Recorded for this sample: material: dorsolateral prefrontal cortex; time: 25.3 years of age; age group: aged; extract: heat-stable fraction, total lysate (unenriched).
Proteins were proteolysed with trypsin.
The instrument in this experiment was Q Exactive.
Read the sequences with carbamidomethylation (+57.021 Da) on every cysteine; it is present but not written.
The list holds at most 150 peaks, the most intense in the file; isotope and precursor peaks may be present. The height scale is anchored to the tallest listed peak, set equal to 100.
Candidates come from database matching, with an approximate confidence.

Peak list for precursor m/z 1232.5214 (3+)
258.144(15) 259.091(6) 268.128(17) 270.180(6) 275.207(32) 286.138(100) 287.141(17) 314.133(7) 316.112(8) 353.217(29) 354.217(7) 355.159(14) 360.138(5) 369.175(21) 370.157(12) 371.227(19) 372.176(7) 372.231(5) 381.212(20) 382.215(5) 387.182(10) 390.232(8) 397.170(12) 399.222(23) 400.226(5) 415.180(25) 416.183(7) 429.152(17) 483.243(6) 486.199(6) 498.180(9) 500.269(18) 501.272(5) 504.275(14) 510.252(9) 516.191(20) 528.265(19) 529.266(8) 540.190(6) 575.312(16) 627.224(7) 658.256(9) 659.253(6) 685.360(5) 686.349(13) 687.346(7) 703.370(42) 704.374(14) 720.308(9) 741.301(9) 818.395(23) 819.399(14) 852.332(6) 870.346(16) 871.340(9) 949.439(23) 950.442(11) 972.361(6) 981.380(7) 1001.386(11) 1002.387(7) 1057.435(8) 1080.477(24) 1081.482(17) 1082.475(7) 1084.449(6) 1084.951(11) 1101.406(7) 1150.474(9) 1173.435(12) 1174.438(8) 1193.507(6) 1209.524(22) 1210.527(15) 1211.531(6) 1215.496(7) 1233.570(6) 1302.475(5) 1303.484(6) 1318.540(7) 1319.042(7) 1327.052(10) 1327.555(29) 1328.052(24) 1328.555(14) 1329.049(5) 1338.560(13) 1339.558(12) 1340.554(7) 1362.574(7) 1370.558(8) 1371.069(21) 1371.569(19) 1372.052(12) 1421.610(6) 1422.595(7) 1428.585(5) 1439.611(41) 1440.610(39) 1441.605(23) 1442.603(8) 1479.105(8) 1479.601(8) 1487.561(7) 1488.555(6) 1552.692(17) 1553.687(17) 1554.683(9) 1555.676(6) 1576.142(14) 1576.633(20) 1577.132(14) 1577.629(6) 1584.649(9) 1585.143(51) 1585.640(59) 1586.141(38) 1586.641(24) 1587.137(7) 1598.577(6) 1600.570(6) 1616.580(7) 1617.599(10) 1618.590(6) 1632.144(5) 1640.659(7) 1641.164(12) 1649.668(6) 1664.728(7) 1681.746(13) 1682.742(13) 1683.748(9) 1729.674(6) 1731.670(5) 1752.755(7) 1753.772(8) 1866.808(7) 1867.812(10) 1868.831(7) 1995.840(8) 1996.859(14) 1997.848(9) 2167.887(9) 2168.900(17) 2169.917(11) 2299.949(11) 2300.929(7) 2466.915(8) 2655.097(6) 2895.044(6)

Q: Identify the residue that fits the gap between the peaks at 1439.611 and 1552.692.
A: The spacing of 113.081 matches leucine or isoleucine (L/I), whose residue mass is 113.084.

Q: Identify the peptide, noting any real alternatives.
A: EGVIEPDTDSPQEMGDENAEITEEMMDQANDKK (very high)

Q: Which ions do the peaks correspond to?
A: a3 258.144; int EE 259.091; b3-H2O 268.128; int GVI 270.180; y2 275.207; b3 286.138; b3+i 287.141; int PDT 314.133; int PQE 355.159; int TEE 360.138; a4 371.227; a4+i 372.231; b4-H2O 381.212; b4-H2O+i 382.215; y3 390.232; b4 399.222; b4+i 400.226; int PQEM 486.199; a5 500.269; a5+i 501.272; y4 504.275; b5-H2O 510.252; int PDTDS 516.191; b5 528.265; b5+i 529.266; y5 575.312; y6-H2O 685.360; y6-NH3 686.349; y6 703.370; y6+i 704.374; y12^2 720.308; y7 818.395; y7+i 819.399; y8 949.439; y8+i 950.442; y9 1080.477; y9+i 1081.482; y19^2 1084.449; y19^2+i 1084.951; y10 1209.524; y10+i 1210.527; y10+2i 1211.531; y23-NH3^2 1318.540; y23-NH3^2+i 1319.042; y23^2 1327.052; y23^2+i 1327.555; y23^2+2i 1328.052; y23^2+3i 1328.555; y11 1338.560; y11+i 1339.558; y11+2i 1340.554; y24^2 1370.558; y24^2+i 1371.069; y24^2+2i 1371.569; y12-H2O 1421.610; y12-NH3 1422.595; y12 1439.611; y12+i 1440.610; y12+2i 1441.605; y12+3i 1442.603; y13 1552.692; y13+i 1553.687; y13+2i 1554.683; y13+3i 1555.676; y28-NH3^2 1576.142; y28-NH3^2+i 1576.633; y28-NH3^2+2i 1577.132; y28-NH3^2+3i 1577.629; y28^2 1584.649; y29-NH3^2 1640.659; y29-NH3^2+i 1641.164; y14-NH3 1664.728; y14 1681.746; y14+i 1682.742; y14+2i 1683.748; y15 1752.755; y15+i 1753.772; y16 1866.808; y16+i 1867.812; y17 1995.840; y17+i 1996.859; y17+2i 1997.848; y19 2167.887; y19+i 2168.900; y19+2i 2169.917